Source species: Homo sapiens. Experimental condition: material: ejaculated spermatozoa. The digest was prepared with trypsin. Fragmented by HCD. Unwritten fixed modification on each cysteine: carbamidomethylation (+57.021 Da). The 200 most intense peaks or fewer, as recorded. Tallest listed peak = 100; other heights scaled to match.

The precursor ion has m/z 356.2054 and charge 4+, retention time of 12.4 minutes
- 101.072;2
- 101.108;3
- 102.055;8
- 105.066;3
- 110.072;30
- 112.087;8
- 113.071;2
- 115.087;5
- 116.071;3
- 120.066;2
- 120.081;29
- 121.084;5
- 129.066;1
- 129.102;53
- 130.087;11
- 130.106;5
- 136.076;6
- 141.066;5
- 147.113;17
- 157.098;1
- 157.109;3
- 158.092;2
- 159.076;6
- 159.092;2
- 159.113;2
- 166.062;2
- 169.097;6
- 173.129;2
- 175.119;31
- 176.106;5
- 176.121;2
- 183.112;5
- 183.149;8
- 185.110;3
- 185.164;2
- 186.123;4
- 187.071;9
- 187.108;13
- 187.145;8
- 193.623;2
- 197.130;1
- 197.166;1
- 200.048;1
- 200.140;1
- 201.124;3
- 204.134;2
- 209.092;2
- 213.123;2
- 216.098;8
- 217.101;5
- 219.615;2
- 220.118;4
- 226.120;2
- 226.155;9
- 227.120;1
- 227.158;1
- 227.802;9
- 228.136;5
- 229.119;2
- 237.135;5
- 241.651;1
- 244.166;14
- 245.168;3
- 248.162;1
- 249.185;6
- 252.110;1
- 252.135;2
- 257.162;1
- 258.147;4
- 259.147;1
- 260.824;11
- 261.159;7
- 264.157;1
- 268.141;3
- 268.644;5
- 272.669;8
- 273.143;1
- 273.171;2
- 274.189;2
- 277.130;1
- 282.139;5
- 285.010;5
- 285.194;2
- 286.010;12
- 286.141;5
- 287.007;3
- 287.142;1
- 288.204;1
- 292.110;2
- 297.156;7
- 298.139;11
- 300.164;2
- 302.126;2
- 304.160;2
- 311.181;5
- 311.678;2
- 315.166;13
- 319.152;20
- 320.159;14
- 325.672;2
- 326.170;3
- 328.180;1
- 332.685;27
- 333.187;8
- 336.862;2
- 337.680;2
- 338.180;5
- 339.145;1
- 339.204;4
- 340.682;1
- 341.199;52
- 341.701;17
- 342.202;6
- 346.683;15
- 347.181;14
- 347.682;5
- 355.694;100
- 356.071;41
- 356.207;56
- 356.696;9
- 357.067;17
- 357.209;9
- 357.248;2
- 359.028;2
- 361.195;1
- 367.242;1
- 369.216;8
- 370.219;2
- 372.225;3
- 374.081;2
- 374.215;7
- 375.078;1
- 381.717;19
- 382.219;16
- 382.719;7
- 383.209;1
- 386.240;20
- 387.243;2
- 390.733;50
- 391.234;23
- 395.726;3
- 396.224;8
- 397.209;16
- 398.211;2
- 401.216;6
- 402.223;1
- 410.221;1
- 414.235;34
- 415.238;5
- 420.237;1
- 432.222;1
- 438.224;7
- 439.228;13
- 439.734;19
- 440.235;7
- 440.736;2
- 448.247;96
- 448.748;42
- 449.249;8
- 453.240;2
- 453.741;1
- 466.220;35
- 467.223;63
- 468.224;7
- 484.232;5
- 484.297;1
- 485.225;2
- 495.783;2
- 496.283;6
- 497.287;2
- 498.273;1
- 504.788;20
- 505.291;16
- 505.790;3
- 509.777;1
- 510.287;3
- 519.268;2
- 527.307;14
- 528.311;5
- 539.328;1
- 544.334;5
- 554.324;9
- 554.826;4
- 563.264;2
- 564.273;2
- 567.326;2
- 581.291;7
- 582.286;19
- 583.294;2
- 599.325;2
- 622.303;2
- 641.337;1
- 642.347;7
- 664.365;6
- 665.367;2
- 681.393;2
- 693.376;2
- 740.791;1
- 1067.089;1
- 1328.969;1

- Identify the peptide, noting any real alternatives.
  1) KGEVIDVHNRVR (very high, 99%)

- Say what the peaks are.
  175.119 y1 +R; 274.189 y2 +V; 544.334 y4 +NR; 272.669 y4^2; 681.393 y5 +H; 341.199 y5^2; 227.802 y5^3; 390.733 y6^2 +V; 260.824 y6^3; 448.247 y7^2 +D; 504.788 y8^2 +I; 336.862 y8^3; 554.324 y9^2 +V; 186.123 b2 +KG; 315.166 b3 +E; 414.235 b4 +V; 642.347 b6 +ID; 157.109 y1-H2O; 158.092 y1-NH3; 257.162 y2-NH3; 527.307 y4-NH3; 264.157 y4-NH3^2; 664.365 y5-NH3; 332.685 y5-NH3^2; 495.783 y8-H2O^2; 169.097 b2-NH3; 297.156 b3-H2O; 298.139 b3-NH3; 396.224 b4-H2O; 397.209 b4-NH3; 510.287 b5-NH3; 101.108 a1; 386.240 a4; 356.207 p^4; 159.076 internal GE-CO; 187.071 internal GE; 201.124 internal EV-CO; 229.119 internal EV; 237.135 internal VH; 252.110 internal HN; 286.141 internal GEV; 342.202 internal EVI; 370.219 internal NRV; 102.055 Imm-E; 110.072 Imm-H; 112.087 Imm-R-NH3; 176.121 y1+i; 228.136 y5^3+i; 261.159 y6^3+i; 273.171 y4^2+i; 287.142 internal GEV+i; 333.187 y5-NH3^2+i; 341.701 y5^2+i; 387.243 a4+i; 391.234 y6^2+i; 398.211 b4-NH3+i; 415.238 b4+i; 448.748 y7^2+i; 449.249 y7^2+2i; 505.291 y8^2+i; 505.790 y8^2+2i; 528.311 y4-NH3+i; 554.826 y9^2+i; 665.367 y5-NH3+i

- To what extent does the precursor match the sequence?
  We calculate m/z 356.2048, so the error is +1.8 ppm.

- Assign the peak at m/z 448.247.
  That peak, m/z 448.247, is y7^2: the last 7 residues (DVHNRVR), charge 2+.

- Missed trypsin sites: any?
  2, after K1 and R10.